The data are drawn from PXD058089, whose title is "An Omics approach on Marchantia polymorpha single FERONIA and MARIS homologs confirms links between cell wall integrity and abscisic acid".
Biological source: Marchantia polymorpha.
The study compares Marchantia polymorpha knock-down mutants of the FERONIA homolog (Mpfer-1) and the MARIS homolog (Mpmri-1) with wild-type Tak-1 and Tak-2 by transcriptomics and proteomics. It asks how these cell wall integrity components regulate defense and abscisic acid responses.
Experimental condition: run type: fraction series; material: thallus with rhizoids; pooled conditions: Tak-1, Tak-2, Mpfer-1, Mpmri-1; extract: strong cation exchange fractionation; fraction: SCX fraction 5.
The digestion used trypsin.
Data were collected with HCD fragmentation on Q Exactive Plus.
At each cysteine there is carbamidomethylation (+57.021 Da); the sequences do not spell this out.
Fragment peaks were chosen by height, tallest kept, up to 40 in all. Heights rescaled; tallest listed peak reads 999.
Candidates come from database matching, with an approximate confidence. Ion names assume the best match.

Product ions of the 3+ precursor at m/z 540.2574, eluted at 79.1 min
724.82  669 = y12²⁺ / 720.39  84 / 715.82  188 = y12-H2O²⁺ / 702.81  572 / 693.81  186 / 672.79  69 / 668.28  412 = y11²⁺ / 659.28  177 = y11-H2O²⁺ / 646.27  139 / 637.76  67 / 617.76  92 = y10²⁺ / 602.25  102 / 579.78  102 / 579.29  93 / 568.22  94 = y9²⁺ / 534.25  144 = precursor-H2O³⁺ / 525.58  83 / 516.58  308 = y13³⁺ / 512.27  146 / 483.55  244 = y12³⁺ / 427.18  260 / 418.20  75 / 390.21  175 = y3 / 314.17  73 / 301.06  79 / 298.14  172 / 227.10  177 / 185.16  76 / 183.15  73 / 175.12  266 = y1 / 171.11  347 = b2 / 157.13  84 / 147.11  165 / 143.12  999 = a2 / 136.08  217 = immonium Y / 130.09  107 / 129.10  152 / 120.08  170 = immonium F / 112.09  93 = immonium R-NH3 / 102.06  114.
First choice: AVITVPAYFNDSQR + a calcium ion in place of two protons (+37.947 Da) (site open), 0.40
Observed mass: 1617.750 Da